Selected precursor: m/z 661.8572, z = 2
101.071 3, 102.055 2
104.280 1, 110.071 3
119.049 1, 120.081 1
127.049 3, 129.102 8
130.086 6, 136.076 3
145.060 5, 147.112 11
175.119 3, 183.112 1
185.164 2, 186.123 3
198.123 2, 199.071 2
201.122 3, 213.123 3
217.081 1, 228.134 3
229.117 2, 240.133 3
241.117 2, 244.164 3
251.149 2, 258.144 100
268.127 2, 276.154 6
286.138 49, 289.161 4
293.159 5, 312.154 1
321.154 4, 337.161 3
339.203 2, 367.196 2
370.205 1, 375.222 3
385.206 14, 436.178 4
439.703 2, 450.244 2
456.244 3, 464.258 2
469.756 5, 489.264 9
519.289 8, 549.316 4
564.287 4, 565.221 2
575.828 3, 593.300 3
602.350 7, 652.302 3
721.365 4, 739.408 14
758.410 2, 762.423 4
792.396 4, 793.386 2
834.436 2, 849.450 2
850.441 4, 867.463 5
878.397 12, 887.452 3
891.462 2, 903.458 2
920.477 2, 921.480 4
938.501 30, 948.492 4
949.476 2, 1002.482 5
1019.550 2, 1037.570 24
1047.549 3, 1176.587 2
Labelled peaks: y1 +K = 147.112; y2 +E = 276.154; y3 +V = 375.222; y4 +N = 489.264; y5 +L = 602.350; y6 +H = 739.408; y6++ = 370.205; y7 +Q = 867.463; y8 +A = 938.501; y8++ = 469.756; y9 +V = 1037.570; y9++ = 519.289; y10++ +L = 575.828; b2 +D(cam)L = 286.138; b3 +V = 385.206; b4 +A = 456.244; b6 +QH = 721.365; b7 +L = 834.436; b8 +N = 948.492; b9 +V = 1047.549; b10 +E = 1176.587; y1-H2O = 129.102; y1-NH3 = 130.086; y7-H2O = 849.450; y7-NH3 = 850.441; y8-H2O = 920.477; y8-NH3 = 921.480; y9-H2O = 1019.550; b2-H2O = 268.127; b3-H2O = 367.196; a1 = 145.060; a2 = 258.144; int. VE-CO = 201.122; int. LN = 228.134; int. VE = 229.117; int. HL = 251.149; int. AQH = 337.161; int. AQHL = 450.244; int. HLNV = 464.258; immonium Q = 101.071; immonium E = 102.055; immonium H = 110.071
Likeliest peptide: D(cam)LVAQHLNVEK
Certainty: 0.65
Close rivals: (cam)-DLVAQHLNVEK (confidence 0.25)
Protein: Myosin-2 heavy chain (mhcA, P08799)

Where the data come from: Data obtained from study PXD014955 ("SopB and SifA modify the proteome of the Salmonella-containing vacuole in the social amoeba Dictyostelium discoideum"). Species listed for the study: Dictyostelium discoideum and Salmonella enterica subsp. enterica serovar Typhimurium str. 14028S. Experimental condition: fraction: gel slice 2. Digested with trypsin. MS/MS on Q Exactive, fragmentation by HCD.